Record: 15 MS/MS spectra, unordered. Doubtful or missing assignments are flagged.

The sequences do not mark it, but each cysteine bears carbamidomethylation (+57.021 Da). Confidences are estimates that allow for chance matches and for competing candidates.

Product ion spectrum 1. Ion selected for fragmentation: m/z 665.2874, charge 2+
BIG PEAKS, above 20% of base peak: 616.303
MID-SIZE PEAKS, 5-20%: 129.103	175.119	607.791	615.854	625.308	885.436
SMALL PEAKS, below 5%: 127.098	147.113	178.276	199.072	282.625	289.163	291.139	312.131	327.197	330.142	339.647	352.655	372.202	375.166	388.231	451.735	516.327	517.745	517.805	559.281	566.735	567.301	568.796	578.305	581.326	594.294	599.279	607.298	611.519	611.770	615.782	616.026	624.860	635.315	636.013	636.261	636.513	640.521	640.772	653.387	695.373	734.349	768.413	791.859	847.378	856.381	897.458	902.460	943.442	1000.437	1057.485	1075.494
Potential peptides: not identified

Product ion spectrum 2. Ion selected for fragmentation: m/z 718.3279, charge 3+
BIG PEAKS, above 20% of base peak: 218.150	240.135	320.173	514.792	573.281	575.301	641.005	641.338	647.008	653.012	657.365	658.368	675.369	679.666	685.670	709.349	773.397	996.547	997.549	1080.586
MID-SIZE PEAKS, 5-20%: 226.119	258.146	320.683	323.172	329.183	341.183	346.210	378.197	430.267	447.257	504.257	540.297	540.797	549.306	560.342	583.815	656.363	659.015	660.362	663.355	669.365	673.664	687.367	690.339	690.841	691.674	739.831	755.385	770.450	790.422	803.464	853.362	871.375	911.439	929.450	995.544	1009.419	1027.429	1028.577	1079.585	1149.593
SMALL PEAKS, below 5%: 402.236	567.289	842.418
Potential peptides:
#1 RYPSS(+79.97)ISSS(+79.97)PQKDLTQAK | likely
#2 RYPSSIS(+79.97)SS(+79.97)PQKDLTQAK | unlikely
#3 RYPS(+79.97)SISSS(+79.97)PQKDLTQAK | unlikely
#4 RYPSS(+79.97)ISS(+79.97)SPQKDLTQAK | unlikely
Explained peaks, taking the likeliest candidate: [(685.670, "p-H3PO4^3"), (514.792, "y9^2"), (675.369, "y6"), (657.365, "y6-H2O"), (218.150, "y2"), (773.397, "b7-H3PO4"), (320.173, "b2"), (573.281, "b5-H3PO4"), (803.464, "y7"), (853.362, "b7-H2O"), (560.342, "y5"), (447.257, "y4"), (1028.577, "y9"), (1027.429, "b9-H3PO4"), (346.210, "y3"), (549.306, "y10-H3PO4^2"), (504.257, "b4"), (329.183, "y3-NH3"), (871.375, "b7"), (402.236, "y7^2")]

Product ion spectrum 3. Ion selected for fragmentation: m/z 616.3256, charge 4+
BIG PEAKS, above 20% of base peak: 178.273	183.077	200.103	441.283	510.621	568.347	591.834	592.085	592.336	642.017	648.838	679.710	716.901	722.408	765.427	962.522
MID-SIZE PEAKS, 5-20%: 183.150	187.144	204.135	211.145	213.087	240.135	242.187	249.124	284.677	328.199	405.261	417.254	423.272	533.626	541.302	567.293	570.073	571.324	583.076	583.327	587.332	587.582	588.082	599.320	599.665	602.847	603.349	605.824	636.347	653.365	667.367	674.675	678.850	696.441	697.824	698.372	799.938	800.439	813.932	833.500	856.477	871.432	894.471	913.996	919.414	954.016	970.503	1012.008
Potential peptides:
#1 AQKLPDLS(+79.97)PVENKEHKPGPIGK | confident
Explained peaks: [(592.085, "p-H3PO4^4 iso1"), (592.336, "p-H3PO4^4 iso2"), (568.347, "y6"), (591.834, "p-H3PO4^4"), (200.103, "b2"), (441.283, "b4"), (765.427, "y14^2"), (716.901, "y13^2"), (510.621, "y14^3"), (183.077, "b2-NH3"), (667.367, "y12^2"), (913.996, "y17-H3PO4^2"), (856.477, "y16-H3PO4^2"), (800.439, "y15-H3PO4^2 iso1"), (799.938, "y15-H3PO4^2"), (674.675, "y18^3"), (242.187, "internal-KL"), (423.272, "b4-H2O"), (417.254, "y8^2"), (204.135, "y2"), (211.145, "internal-LP"), (696.441, "y7"), (284.677, "y6^2"), (833.500, "y8"), (213.087, "internal-PD"), (183.150, "internal-LP-CO"), (603.349, "y11^2 iso1"), (328.199, "b3"), (653.365, "b6"), (602.847, "y11^2")]

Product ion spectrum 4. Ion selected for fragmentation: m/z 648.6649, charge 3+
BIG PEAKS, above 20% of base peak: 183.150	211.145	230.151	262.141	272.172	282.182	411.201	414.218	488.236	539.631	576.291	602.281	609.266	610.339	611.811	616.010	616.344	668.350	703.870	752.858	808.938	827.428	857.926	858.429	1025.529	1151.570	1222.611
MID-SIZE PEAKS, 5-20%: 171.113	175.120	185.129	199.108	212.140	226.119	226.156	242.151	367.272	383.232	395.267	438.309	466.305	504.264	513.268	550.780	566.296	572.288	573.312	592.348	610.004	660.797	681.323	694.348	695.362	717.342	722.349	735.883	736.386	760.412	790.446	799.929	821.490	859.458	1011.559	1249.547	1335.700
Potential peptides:
#1 KTPLALAGS(+79.97)PTPKNPEDK | confident
Explained peaks: [(808.938, "y16-H3PO4^2"), (827.428, "y7"), (703.870, "y14-H3PO4^2"), (282.182, "internal-PLA"), (488.236, "y4"), (262.141, "y2"), (414.218, "y7^2"), (183.150, "internal-PL-CO"), (616.344, "p-H3PO4^3 iso1"), (1151.570, "y11-H3PO4"), (211.145, "internal-PL"), (858.429, "y16^2 iso1"), (230.151, "b2"), (857.926, "y16^2"), (668.350, "y13-H3PO4^2"), (576.291, "y11-H3PO4^2"), (752.858, "y14^2"), (1025.529, "y9"), (616.010, "p-H3PO4^3"), (611.811, "y12-H3PO4^2"), (1222.611, "y12-H3PO4"), (602.281, "y5"), (513.268, "y9^2"), (572.288, "y16^3"), (395.267, "internal-PLAL"), (760.412, "y15-H3PO4^2"), (212.140, "b2-H2O"), (660.797, "y12^2"), (859.458, "y17-H3PO4^2"), (185.129, "internal-LA"), (821.490, "b9-H3PO4"), (242.151, "internal-LAG"), (171.113, "internal-TP-CO"), (681.323, "internal-PKNPED"), (1249.547, "y11"), (199.108, "internal-TP"), (717.342, "y13^2"), (466.305, "internal-PLALA"), (504.264, "y9-H2O^2"), (226.156, "internal-PK"), (1335.700, "y13-H3PO4"), (566.296, "internal-PKNPE"), (550.780, "b11-NH3^2"), (383.232, "internal-TPLA")]

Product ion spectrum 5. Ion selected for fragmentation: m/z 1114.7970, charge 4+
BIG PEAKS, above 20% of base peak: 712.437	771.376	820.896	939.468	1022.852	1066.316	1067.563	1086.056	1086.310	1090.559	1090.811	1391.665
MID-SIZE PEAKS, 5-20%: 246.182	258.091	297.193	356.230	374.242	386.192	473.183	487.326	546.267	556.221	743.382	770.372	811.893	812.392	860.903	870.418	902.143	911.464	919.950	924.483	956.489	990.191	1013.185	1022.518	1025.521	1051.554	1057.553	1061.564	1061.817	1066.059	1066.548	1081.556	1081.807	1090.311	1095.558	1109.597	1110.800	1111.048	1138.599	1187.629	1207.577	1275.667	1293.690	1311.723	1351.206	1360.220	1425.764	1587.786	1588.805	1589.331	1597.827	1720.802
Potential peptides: unassigned

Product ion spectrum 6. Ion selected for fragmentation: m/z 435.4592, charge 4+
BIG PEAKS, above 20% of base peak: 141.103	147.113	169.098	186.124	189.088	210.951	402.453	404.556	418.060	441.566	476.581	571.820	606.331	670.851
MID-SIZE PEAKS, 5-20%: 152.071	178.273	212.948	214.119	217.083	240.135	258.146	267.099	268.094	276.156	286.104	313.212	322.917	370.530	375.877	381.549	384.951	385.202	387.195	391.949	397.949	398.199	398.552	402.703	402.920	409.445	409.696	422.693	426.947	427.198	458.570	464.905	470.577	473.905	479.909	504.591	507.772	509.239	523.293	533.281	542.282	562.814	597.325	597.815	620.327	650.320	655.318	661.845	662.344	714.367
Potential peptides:
#1 NVSES(+79.97)PNRKNEKEK | confident
Explained peaks: [(186.124, "a2"), (571.820, "y9^2"), (606.331, "y10-H3PO4^2"), (670.851, "y11-H3PO4^2"), (147.113, "y1"), (381.549, "y9^3"), (714.367, "y12-H3PO4^2"), (387.195, "internal-EKE"), (509.239, "y12^3"), (214.119, "b2"), (562.814, "y9-H2O^2"), (258.146, "y2-H2O"), (655.318, "y10^2"), (276.156, "y2"), (523.293, "y8^2")]

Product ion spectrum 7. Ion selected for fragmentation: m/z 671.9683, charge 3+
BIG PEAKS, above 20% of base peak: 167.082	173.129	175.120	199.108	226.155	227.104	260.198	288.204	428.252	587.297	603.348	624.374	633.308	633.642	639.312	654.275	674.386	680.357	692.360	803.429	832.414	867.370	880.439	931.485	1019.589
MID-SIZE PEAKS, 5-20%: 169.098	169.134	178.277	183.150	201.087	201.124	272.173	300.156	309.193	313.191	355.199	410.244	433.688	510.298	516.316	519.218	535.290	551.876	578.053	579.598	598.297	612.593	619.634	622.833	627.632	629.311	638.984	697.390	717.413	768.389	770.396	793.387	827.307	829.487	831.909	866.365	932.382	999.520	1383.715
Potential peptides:
#1 SS(+79.97)PSTDHYKQEASVELR | likely
#2 S(+79.97)SPSTDHYKQEASVELR | unlikely
Explained peaks, taking the likeliest candidate: [(931.485, "y8"), (803.429, "y7"), (674.386, "y6"), (603.348, "y5"), (639.312, "p-H3PO4^3"), (680.357, "y11^2"), (587.297, "y15^3"), (832.414, "y14^2 iso1"), (288.204, "y2"), (880.439, "y15^2"), (175.120, "y1"), (831.909, "y14^2"), (516.316, "y4")]

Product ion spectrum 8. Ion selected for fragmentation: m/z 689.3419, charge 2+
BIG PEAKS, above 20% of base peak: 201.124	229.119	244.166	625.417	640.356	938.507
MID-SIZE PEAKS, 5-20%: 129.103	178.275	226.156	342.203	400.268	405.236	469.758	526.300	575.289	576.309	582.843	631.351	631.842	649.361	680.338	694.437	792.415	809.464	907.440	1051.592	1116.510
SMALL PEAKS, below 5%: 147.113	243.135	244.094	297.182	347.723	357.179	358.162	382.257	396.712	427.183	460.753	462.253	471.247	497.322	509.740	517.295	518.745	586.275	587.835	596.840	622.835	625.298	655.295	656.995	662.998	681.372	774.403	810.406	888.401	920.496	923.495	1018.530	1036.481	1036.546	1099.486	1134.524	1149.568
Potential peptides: no peptide assigned

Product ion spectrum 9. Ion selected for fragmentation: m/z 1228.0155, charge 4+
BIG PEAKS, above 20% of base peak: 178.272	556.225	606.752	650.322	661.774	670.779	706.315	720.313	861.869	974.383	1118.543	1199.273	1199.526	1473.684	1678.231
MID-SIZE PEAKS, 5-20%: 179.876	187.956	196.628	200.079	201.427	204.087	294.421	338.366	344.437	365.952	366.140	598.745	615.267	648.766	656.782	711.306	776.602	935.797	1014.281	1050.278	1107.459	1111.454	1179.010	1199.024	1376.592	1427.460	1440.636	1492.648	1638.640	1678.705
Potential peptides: no reliable match

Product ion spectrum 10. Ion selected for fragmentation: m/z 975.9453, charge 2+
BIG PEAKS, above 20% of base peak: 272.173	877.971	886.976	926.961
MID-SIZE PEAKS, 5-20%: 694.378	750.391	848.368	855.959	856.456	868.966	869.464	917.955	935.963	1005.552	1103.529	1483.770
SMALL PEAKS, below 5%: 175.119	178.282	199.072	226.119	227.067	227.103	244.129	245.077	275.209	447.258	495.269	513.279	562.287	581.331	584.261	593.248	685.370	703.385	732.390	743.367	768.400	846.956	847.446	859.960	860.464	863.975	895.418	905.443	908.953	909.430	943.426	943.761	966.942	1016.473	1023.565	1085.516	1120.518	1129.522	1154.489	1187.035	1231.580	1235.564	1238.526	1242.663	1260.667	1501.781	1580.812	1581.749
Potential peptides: none found

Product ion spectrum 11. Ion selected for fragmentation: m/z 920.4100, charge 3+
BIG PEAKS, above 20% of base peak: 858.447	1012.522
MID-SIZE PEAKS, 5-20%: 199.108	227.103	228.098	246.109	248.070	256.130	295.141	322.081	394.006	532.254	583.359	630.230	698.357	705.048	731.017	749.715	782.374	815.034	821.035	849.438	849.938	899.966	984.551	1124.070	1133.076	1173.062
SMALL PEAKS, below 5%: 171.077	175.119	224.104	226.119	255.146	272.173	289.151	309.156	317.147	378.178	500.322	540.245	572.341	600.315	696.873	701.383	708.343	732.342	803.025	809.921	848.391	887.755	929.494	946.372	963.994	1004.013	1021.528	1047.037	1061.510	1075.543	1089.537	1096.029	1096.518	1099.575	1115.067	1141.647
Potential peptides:
#1 TSGAPGS(+79.97)PQT(+79.97)PPERHDSGGSLPLTPR | confident
Explained peaks: [(858.447, "y16^2"), (1012.522, "y19-H3PO4^2"), (899.966, "y17-H3PO4^2"), (984.551, "y10"), (228.098, "b3-H2O"), (246.109, "b3"), (227.103, "internal-PE"), (849.938, "y16-NH3^2"), (1173.062, "y22-H3PO4^2"), (583.359, "y5"), (849.438, "y16-H2O^2"), (199.108, "internal-TP"), (322.081, "internal-PGS(+79.97)"), (289.151, "a4"), (1061.510, "y19^2"), (317.147, "b4"), (809.921, "y15^2"), (1096.518, "y20-H3PO4^2 iso1"), (272.173, "y2"), (175.119, "y1"), (696.873, "y13^2"), (732.342, "internal-PPERHD"), (226.119, "internal-PQ"), (540.245, "b7-H3PO4"), (963.994, "y18-H3PO4^2"), (887.755, "p-H3PO4^3"), (946.372, "b10-H3PO4"), (255.146, "y2-NH3"), (171.077, "b2-H2O"), (1096.029, "y20-H3PO4^2"), (1099.575, "y11")]

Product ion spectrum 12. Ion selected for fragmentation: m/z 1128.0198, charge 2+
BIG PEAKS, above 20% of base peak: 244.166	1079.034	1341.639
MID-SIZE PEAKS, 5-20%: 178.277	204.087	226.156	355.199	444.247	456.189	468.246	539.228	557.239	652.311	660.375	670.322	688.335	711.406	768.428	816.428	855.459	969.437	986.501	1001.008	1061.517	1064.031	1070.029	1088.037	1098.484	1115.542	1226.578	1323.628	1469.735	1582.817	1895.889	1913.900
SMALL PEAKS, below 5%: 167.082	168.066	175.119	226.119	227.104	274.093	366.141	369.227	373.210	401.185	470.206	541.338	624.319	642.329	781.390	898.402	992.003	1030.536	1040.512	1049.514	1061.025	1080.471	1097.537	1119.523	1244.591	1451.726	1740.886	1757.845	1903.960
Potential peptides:
#1 S(+79.97)SPYGTLKPEEMSGPGLAEPK | likely
#2 SS(+79.97)PYGTLKPEEMSGPGLAEPK | unlikely
Explained peaks, taking the likeliest candidate: [(1341.639, "y13"), (1079.034, "p-H3PO4^2"), (244.166, "y2"), (1469.735, "y14"), (1001.008, "y19^2"), (226.156, "y2-H2O"), (1913.900, "b19-H3PO4"), (355.199, "y3-H2O"), (816.428, "b8-H3PO4"), (711.406, "y7"), (1226.578, "y12-H2O"), (768.428, "y8"), (444.247, "y4"), (855.459, "y9"), (1582.817, "y15"), (1323.628, "y13-H2O"), (986.501, "y10"), (660.375, "internal-PYGTLK"), (688.335, "b7-H3PO4"), (468.246, "internal-PGLAE"), (1115.542, "y11"), (1740.886, "y17"), (1244.591, "y12"), (373.210, "y3"), (1097.537, "y11-H2O"), (1451.726, "y14-H2O"), (992.003, "y19-H2O^2"), (227.104, "internal-PE"), (1903.960, "y18")]

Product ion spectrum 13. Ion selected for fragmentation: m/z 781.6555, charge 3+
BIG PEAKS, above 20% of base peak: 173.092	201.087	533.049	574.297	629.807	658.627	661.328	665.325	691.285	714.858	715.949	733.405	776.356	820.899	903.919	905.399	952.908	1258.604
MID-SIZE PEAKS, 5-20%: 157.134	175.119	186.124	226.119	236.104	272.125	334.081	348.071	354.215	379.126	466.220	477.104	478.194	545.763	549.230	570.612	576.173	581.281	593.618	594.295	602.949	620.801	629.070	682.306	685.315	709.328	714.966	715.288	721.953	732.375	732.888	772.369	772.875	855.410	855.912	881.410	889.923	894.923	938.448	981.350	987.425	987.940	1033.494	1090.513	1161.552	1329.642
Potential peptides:
#1 AEAPS(+79.97)S(+79.97)PDVAPAGKEDSPSASGR | confident
Explained peaks: [(629.807, "y13^2"), (820.899, "y17^2"), (665.325, "y14^2"), (661.328, "y7"), (1258.604, "y13"), (905.399, "y9"), (201.087, "b2"), (574.297, "y6"), (776.356, "y8"), (691.285, "y20^3"), (173.092, "a2"), (714.858, "y15^2"), (855.912, "y18-H3PO4^2 iso1"), (1329.642, "y14"), (1090.513, "y11"), (855.410, "y18-H3PO4^2"), (175.119, "y1"), (545.763, "y11^2"), (620.801, "y13-H2O^2"), (1033.494, "y10"), (715.288, "y21^3 iso1"), (1161.552, "y12"), (186.124, "internal-GK"), (772.875, "y16^2 iso1"), (354.215, "internal-PAGK"), (226.119, "internal-PAG"), (714.966, "y21^3"), (272.125, "b3"), (772.369, "y16^2"), (581.281, "y12^2")]

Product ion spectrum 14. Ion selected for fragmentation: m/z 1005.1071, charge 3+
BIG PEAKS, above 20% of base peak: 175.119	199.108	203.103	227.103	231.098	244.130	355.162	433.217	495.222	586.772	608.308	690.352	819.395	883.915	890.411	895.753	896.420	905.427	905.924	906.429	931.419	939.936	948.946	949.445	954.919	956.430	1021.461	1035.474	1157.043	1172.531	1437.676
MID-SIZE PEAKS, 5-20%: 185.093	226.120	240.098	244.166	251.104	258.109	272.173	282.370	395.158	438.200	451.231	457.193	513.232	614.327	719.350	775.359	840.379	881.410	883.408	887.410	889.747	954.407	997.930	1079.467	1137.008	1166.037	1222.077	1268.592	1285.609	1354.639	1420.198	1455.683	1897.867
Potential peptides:
#1 TEPEQGTLYSPEQTS(+79.97)LHESEGSLGNSR | probable
#2 TEPEQGTLYSPEQT(+79.97)SLHESEGSLGNSR | unlikely
Explained peaks, taking the likeliest candidate: [(355.162, "internal-PEQ"), (906.429, "y9"), (1172.531, "y11"), (1035.474, "y10"), (690.352, "y7"), (203.103, "a2"), (586.772, "y11^2"), (949.445, "y18-H3PO4^2 iso1"), (231.098, "b2"), (175.119, "y1"), (905.427, "y17-H3PO4^2"), (433.217, "y4"), (954.919, "y17^2 iso1"), (819.395, "y8"), (948.946, "y18-H3PO4^2"), (1166.037, "y22-H3PO4^2"), (997.930, "y18^2"), (1455.683, "y14-H3PO4"), (1354.639, "y13-H3PO4"), (954.407, "y17^2"), (1079.467, "y19^2"), (1268.592, "y12-NH3"), (513.232, "internal-PEQGT"), (1285.609, "y12"), (457.193, "b4")]

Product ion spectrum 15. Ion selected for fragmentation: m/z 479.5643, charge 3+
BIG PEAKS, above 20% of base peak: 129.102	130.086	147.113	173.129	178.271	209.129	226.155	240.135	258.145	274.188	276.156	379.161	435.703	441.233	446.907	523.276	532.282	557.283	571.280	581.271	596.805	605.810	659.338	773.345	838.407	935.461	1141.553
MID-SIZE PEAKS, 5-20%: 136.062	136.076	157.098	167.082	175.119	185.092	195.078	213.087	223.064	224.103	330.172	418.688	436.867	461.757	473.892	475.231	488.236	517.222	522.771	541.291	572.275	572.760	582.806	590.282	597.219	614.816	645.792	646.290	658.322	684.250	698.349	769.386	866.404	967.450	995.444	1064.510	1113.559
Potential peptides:
#1 KPS(+79.97)ASERLPDEK | probable
#2 KPSAS(+79.97)ERLPDEK | unlikely
Explained peaks, taking the likeliest candidate: [(258.145, "y2-H2O"), (129.102, "y1-H2O"), (532.282, "b10-H3PO4^2"), (276.156, "y2"), (581.271, "b10^2"), (226.155, "b2"), (605.810, "y11-H3PO4^2"), (147.113, "y1"), (446.907, "p-H3PO4^3"), (557.283, "y10-H3PO4^2"), (130.086, "y1-NH3"), (209.129, "b2-NH3"), (596.805, "b11-H3PO4^2"), (572.760, "b10-NH3^2"), (473.892, "p-NH3^3"), (488.236, "y4"), (418.688, "b7^2"), (475.231, "b8^2"), (646.290, "b11^2 iso1"), (436.867, "y11^3"), (522.771, "y9^2"), (1113.559, "y10-H3PO4"), (185.092, "internal-PD-CO"), (213.087, "internal-PD"), (645.792, "b11^2")]

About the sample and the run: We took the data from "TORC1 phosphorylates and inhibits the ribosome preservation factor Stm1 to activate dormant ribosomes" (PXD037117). Species in the dataset: Saccharomyces cerevisiae and Homo sapiens. The peptides were measured on Orbitrap Fusion Lumos.